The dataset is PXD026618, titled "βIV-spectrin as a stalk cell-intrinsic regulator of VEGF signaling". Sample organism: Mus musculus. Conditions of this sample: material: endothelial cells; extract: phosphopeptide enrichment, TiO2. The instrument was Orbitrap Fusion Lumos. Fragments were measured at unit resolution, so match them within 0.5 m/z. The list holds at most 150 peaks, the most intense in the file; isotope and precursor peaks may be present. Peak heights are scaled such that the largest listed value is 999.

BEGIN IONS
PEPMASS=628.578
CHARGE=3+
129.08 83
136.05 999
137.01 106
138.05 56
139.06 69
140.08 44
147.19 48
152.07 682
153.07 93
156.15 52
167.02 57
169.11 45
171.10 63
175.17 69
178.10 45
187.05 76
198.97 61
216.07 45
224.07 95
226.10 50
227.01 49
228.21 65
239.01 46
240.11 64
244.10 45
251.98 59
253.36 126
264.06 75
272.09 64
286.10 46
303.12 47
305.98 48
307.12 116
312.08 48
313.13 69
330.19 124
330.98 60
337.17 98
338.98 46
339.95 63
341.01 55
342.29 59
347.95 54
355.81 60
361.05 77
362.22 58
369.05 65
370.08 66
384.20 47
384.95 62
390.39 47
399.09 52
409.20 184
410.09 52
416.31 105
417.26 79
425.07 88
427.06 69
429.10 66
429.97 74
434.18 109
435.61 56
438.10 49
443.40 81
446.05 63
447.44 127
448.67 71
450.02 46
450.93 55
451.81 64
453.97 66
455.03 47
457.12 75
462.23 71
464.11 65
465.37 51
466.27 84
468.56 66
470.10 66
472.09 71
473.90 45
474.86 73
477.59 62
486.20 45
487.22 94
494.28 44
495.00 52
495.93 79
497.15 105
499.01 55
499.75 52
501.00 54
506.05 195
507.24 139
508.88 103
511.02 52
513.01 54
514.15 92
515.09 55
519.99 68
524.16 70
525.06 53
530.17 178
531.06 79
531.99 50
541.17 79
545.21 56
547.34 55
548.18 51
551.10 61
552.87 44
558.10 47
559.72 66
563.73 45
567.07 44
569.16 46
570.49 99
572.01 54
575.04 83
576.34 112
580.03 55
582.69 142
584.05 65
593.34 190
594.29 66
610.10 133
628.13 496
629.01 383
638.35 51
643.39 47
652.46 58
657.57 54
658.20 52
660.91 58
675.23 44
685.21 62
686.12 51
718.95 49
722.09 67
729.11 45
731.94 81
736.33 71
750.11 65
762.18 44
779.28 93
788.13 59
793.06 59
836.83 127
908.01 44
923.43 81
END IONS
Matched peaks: 175.17 -> y1 +R, 409.20 -> y3 +FS, 506.05 -> y4 +P, 593.34 -> y5 +S, 779.28 -> y7 +GE, 434.18 -> y8++ +S, 923.43 -> y9 +G, 239.01 -> b2 +TH, 514.15 -> b5 +STS, 576.34 -> y5-NH3, 410.09 -> y3 isotope, 594.29 -> y5 isotope
Peptide candidates: {"THSTSS[Phospho]S[Phospho]IGSGESPFSR": "20%", "T[Phospho]HSTSSS[Phospho]IGSGESPFSR": "15%", "T[Phospho]HSTSS[Phospho]SIGSGESPFSR": "10%", "THS[Phospho]TSSS[Phospho]IGSGESPFSR": "5%"}
Localization is not certain.